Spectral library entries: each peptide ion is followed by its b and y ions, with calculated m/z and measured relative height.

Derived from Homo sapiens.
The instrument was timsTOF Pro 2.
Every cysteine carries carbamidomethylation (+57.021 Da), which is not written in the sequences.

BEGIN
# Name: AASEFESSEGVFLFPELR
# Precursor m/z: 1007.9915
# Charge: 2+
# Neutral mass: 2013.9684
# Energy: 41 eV
288.203 (35) "y2+" | 506.225 (21) "b5+" | 514.298 (100) "y4+" |
635.267 (68) "b6+" | 661.367 (94) "y5+" | 722.299 (77) "b7+" |
774.451 (42) "y6+" | 809.331 (51) "b8+" | 921.519 (56) "y7+" |
938.374 (64) "b9+" | 1020.588 (41) "y8+" | 1077.609 (54) "y9+" |
1094.464 (36) "b11+" | 1241.532 (24) "b12+" | 1293.684 (23) "y11+" |
1354.616 (73) "b13+" | 1380.716 (26) "y12+" | 1501.685 (30) "b14+" |
1509.758 (25) "y13+"
END

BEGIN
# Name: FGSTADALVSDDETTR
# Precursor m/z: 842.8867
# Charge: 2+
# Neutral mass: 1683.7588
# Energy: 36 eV
292.129 (56) "b3+" | 506.257 (15) "y4+" | 579.241 (37) "b6+" |
621.284 (17) "y5+" | 650.278 (65) "b7+" | 736.311 (73) "y6+" |
763.362 (50) "b8+" | 823.343 (100) "y7+" | 862.430 (59) "b9+" |
922.411 (37) "y8+" | 949.463 (34) "b10+" | 1035.495 (47) "y9+" |
1064.490 (15) "b11+" | 1106.532 (54) "y10+" | 1221.559 (17) "y11+" |
1292.596 (18) "y12+" | 1393.644 (30) "y13+"
END

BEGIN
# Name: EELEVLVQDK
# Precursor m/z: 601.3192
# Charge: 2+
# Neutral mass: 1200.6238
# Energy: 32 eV
259.092 (11) "b2+" | 262.140 (13) "y2+" | 372.177 (23) "b3+" |
390.198 (16) "y3+" | 489.267 (87) "y4+" | 501.219 (20) "b4+" |
600.288 (27) "b5+" | 602.351 (100) "y5+" | 701.419 (97) "y6+" |
713.372 (2) "b6+" | 812.440 (17) "b7+" | 830.462 (56) "y7+" |
940.499 (9) "b8+" | 943.546 (38) "y8+" | 1055.526 (8) "b9+" |
1072.589 (9) "y9+"
END

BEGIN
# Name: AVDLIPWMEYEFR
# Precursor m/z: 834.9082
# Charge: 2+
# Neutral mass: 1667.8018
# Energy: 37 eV
286.140 (62) "b3+" | 399.224 (100) "b4+" | 512.308 (58) "b5+" |
609.361 (40) "b6+" | 614.293 (32) "y4+" | 743.336 (41) "y5+" |
874.376 (24) "y6+" | 1157.508 (40) "y8+" | 1270.593 (15) "y9+"
END

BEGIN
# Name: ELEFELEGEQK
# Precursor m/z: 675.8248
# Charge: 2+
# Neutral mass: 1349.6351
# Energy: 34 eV
243.134 (27) "b2+" | 275.171 (25) "y2+" | 372.177 (81) "b3+" |
404.214 (4) "y3+" | 461.235 (89) "y4+" | 519.245 (25) "b4+" |
590.278 (49) "y5+" | 648.288 (21) "b5+" | 703.362 (100) "y6+" |
761.372 (14) "b6+" | 832.405 (52) "y7+" | 890.414 (15) "b7+" |
947.436 (19) "b8+" | 979.473 (62) "y8+" | 1076.478 (9) "b9+" |
1108.516 (41) "y9+" | 1204.537 (9) "b10+"
END

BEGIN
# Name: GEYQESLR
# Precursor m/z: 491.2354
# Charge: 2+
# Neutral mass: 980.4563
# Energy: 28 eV
288.203 (7) "y2+" | 350.135 (4) "b3+" | 375.235 (20) "y3+" |
478.193 (3) "b4+" | 504.278 (66) "y4+" | 607.236 (5) "b5+" |
632.336 (62) "y5+" | 694.268 (5) "b6+" | 795.400 (100) "y6+"
END

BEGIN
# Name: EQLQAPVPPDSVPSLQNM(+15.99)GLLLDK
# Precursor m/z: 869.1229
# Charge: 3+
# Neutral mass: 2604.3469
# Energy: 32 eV
375.224 (85) "y3+" | 488.308 (13) "y4+" | 499.251 (100) "b4+" |
570.288 (68) "b5+" | 667.341 (32) "b6+" | 766.409 (52) "b7+"
END

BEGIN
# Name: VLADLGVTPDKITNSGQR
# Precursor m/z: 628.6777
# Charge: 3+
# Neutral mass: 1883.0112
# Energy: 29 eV
213.160 (15) "b2+" | 284.197 (9) "b3+" | 399.224 (17) "b4+" |
512.308 (16) "b5+" | 555.314 (9) "b11++" | 558.294 (20) "y10++" |
561.274 (16) "y5+" | 569.329 (16) "b6+" | 608.818 (25) "y11++" |
658.352 (12) "y12++" | 662.322 (9) "y6+" | 662.380 (9) "b13++" |
668.398 (8) "b7+" | 686.863 (27) "y13++" | 743.405 (14) "y14++" |
769.445 (8) "b8+" | 775.406 (17) "y7+" | 800.918 (30) "y15++" |
836.437 (100) "y16++" | 866.498 (4) "b9+" | 892.979 (24) "y17++" |
903.501 (6) "y8+" | 1018.528 (2) "y9+" | 1109.620 (4) "b11+" |
1115.580 (8) "y10+" | 1216.628 (4) "y11+" | 1222.704 (4) "b12+"
END

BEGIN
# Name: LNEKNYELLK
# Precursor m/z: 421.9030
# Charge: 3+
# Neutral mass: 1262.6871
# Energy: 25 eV
454.266 (31) "y7++" | 485.272 (100) "b4+" | 502.324 (46) "y4+" |
575.809 (42) "y9++" | 599.315 (53) "b5+" | 665.387 (29) "y5+" |
762.378 (31) "b6+" | 779.430 (26) "y6+" | 891.421 (31) "b7+" |
907.525 (9) "y7+"
END